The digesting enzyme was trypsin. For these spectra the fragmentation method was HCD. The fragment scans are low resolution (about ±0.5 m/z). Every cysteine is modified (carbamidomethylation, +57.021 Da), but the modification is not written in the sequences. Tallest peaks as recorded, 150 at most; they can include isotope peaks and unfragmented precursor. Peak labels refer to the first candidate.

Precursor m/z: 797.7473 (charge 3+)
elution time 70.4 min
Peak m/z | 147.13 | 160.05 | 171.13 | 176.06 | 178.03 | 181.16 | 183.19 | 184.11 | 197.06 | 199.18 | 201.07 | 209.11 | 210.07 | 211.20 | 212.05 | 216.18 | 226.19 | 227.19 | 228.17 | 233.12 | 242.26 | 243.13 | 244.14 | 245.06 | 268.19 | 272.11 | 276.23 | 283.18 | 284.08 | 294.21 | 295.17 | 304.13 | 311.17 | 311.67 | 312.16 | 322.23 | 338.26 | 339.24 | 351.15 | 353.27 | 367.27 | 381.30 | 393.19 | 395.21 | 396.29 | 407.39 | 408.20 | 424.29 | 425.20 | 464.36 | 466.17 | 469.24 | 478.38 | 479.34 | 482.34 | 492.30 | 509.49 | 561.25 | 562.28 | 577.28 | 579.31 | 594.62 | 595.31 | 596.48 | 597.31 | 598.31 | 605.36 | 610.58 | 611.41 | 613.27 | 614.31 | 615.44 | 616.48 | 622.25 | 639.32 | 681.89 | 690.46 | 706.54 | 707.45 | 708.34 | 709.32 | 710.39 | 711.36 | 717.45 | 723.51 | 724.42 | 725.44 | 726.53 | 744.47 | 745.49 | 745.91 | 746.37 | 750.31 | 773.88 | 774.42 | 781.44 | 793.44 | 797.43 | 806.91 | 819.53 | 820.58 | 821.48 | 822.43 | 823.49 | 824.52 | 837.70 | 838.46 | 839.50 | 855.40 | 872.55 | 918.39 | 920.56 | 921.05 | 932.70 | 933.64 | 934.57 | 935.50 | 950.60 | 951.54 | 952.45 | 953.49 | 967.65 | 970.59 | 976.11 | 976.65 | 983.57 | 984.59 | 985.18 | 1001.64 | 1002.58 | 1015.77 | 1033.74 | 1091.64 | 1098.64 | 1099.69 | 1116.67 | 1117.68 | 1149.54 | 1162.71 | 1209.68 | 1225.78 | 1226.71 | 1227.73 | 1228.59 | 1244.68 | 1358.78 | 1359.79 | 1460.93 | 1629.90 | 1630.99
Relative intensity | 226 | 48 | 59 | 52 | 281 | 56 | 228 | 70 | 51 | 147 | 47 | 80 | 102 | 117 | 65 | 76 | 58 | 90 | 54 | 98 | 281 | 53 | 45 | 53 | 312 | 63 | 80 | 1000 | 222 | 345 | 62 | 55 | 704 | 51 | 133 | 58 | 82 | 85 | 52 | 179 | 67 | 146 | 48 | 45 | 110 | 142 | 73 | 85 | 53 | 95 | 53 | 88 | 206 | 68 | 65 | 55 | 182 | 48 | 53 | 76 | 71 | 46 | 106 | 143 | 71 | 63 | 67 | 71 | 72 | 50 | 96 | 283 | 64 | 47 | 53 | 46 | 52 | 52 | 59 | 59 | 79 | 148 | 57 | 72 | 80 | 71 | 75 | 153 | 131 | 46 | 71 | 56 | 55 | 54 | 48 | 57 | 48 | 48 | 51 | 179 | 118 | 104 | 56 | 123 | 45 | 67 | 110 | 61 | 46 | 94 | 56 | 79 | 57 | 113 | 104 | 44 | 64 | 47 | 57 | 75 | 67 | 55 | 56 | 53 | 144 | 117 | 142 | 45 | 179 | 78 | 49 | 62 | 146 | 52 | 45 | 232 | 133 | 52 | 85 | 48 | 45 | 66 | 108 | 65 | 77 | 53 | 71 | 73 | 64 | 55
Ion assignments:
y1: 147.13
y2-H2O: 276.23
a2: 283.18
y2: 294.21
b2: 311.17
a3: 396.29
y3: 407.39
b3: 424.29
y4: 478.38
y4 iso1: 479.34
y5: 615.44
y5 iso1: 616.48
y6-H2O: 726.53
y6: 744.47
b7: 819.53
b7 iso1: 820.58
y7: 872.55
y16++: 920.56
b8: 932.70
y8-H2O: 983.57
y8: 1001.64
y8 iso1: 1002.58
b9: 1033.74
y9: 1116.67
y9 iso1: 1117.68
y10: 1244.68
y11: 1358.78
Likeliest peptide: YFIKPLGLTNQDEQEHALFK - very high, 99%
Modified residues: none
Error: -2.9 ppm
Explained intensity: 34%
Bond coverage: 16 of 19
Observed mass: 2390.220 Da
Stretches of unproven order: Y1-F2, P5-G7